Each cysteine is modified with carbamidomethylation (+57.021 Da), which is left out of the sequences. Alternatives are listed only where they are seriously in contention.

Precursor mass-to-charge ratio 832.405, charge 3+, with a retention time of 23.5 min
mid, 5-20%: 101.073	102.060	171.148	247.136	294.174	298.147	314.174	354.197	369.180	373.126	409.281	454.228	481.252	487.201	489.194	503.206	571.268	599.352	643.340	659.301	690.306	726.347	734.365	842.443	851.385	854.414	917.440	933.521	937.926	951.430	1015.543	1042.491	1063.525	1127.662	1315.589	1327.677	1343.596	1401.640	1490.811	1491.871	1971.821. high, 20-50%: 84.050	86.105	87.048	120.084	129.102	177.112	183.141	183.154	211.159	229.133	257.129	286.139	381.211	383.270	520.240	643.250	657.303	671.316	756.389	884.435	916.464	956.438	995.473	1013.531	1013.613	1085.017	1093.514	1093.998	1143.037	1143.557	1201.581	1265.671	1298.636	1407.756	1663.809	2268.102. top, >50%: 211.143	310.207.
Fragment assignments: [(294.174, "y2 +FK"), (381.211, "y3 +S"), (756.389, "y6 +VFE"), (884.435, "y7 +Q"), (1143.557, "y9 +MQ"), (1315.589, "y11 +DG"), (1093.514, "y19++"), (1143.037, "y20++ +V"), (211.143, "b2 +PL"), (310.207, "b3 +V"), (409.281, "b4 +V"), (129.102, "y1-H2O"), (995.473, "y8-NH3"), (1085.017, "y19-NH3++"), (2268.102, "y20-NH3"), (120.084, "imm(F)")]
Potential peptides:
#1 PLVVVDFAHTTDGMQQVFESFK [fairly high, 90%]
PTMs: none; Chemical formula: C114H171N27O34S; Matched intensity: 30%; Backbone bonds with an ion: 9 of 21; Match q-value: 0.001; Source protein: UDP-N-acetylmuramoyl-L-alanyl-D-glutamate--2,6-diaminopimelate ligase (murE, Q9ZJC6); Position in protein: 305-326; Organism: Helicobacter pylori

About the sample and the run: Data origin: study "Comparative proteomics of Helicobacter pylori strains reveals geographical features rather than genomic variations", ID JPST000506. Sample conditions: organism: Helicobacter pylori. Digestion was done with trypsin.